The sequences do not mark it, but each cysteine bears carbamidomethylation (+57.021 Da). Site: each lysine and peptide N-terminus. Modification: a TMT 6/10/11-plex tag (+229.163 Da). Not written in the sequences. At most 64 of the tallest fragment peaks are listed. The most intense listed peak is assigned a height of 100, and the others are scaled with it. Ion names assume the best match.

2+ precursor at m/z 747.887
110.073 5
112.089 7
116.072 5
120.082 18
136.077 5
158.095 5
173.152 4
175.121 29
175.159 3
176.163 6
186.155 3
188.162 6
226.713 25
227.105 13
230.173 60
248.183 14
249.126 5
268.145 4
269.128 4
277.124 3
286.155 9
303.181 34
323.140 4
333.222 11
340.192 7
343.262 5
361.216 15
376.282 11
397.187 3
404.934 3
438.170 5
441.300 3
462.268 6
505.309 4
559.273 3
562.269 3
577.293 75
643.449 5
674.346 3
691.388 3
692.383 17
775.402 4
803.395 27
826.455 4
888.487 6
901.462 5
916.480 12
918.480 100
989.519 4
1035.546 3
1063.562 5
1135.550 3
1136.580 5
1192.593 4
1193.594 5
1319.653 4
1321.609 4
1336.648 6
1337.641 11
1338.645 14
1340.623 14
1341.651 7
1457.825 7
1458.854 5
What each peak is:
* 175.121 = y1
* 303.181 = y2
* 692.383 = y5
* 918.480 = y7
* 361.216 = b1
* 462.268 = b2
* 577.293 = b3
* 674.346 = b4
* 803.395 = b5
* 916.480 = b6
* 1063.562 = b7
* 1192.593 = b8
* 158.095 = y1-NH3
* 286.155 = y2-NH3
* 562.269 = y4-NH3
* 901.462 = y7-NH3
* 333.222 = a1
* 775.402 = a5
* 888.487 = a6
* 1035.546 = a7
* 227.105 = internal PE
* 249.126 = internal FE-CO
* 277.124 = internal FE
* 340.192 = internal PEI
* 112.089 = immonium R-NH3
* 120.082 = immonium F
* 230.173 = tag ion
* 1193.594 = b8 iso1
Leading candidate: MTDPEIFEQR
Est. probability: 0.99
Formula: C62[13C]4H104N15[15N]O21S
Monoisotopic mass: 1493.7387 Da
Bonds covered: 9 of 9
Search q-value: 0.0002
Precursor neutral mass: 1493.759 Da
Stretches of unproven order: none

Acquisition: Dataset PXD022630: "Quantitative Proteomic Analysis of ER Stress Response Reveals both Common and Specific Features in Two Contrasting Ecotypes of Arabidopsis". The sample was taken from Arabidopsis thaliana. The study compares the proteome response to endoplasmic reticulum stress, induced by tunicamycin, in seedlings of two Arabidopsis ecotypes (Col and Ler) differing in stress sensitivity, with a bzip28 bzip60 double mutant in the Col background as a further control. Untreated and treated seedlings were analysed in three biological replicates using TMT isobaric labelling, so each run holds a mix of conditions. Conditions of this sample: material: whole seedlings. The sample was digested using trypsin. Setup: Q Exactive, HCD.